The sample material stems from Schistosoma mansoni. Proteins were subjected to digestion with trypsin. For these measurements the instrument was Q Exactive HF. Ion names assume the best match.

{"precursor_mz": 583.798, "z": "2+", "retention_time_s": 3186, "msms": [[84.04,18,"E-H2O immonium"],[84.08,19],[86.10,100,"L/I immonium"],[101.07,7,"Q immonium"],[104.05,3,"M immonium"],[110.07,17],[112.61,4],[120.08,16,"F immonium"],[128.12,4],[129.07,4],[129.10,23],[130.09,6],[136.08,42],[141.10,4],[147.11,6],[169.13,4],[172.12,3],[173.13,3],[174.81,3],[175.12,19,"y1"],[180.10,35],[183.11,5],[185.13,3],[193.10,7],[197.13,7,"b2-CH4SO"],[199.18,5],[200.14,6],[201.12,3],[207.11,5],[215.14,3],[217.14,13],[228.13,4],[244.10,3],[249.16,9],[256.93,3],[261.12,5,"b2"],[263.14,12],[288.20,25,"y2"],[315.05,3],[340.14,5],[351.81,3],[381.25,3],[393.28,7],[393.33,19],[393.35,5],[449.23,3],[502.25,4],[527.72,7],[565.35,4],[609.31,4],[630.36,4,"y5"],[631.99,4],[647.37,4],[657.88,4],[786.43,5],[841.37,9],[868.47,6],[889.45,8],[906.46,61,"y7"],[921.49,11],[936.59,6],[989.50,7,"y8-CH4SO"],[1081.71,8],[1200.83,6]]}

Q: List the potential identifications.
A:
- IM[Oxidation]FEVQDLR	0.85

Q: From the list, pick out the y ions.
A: y1, y2, y5 and y7.

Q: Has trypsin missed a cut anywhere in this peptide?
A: Zero.